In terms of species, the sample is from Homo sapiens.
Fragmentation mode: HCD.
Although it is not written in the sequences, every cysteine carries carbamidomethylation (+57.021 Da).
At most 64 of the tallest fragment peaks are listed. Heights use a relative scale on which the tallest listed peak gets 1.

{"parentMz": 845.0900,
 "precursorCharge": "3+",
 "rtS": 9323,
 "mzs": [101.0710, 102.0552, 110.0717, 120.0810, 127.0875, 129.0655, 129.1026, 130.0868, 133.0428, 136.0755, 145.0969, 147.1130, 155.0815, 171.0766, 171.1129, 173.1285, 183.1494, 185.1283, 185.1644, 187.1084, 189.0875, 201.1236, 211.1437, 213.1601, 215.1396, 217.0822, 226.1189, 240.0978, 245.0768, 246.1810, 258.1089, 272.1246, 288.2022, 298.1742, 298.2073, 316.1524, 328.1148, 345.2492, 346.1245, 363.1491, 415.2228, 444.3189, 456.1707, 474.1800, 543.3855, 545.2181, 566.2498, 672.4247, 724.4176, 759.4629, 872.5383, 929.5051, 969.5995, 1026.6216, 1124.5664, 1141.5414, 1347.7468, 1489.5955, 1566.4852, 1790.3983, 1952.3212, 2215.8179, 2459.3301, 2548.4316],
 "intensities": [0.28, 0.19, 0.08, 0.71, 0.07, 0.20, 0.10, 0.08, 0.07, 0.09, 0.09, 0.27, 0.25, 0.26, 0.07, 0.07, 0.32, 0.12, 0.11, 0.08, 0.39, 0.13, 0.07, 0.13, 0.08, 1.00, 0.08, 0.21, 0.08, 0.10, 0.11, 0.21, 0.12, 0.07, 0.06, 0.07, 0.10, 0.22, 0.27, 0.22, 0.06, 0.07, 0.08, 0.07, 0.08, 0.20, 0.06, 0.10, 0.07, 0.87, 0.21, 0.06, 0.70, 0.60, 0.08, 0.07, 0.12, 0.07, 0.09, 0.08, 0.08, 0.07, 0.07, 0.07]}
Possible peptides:
#1 TDEQALEDHFSSFGPISEVVVVK (prob. 0.99)
Elemental formula: C113H173N27O39
Theoretical neutral mass: 2532.2384 Da
Share of listed intensity explained: 75%
Backbone bonds with an ion: 15 of 22
Protein: RNA-binding protein 3 (RBM3, P98179)
Residues: 17-39
Protein's organism: Homo sapiens
Residues whose order the peaks leave open: T1-D2, L6-F10, S11-F13
Fragment annotation: Q immonium 101.0710; E immonium 102.0552; H immonium 110.0717; F immonium 120.0810; internal GP-CO 127.0875; y1-H2O 129.1026; y1-NH3 130.0868; y1 147.1130; internal GP 155.0815; y3(2+) 173.1285; internal PI-CO 183.1494; internal AL 185.1283; a2 189.0875; internal IS 201.1236; internal PI 211.1437; b2 217.0822; internal EQ-H2O 240.0978; internal DE 245.0768; y2 246.1810; internal EQ 258.1089; internal PIS 298.1742; internal SEV 316.1524; b3-H2O 328.1148; y3 345.2492; b3 346.1245; y4 444.3189; b4-H2O 456.1707; b4 474.1800; y5 543.3855; b5 545.2181; y6 672.4247; y7 759.4629; y8 872.5383; y9 969.5995; y10 1026.6216; y13 1347.7468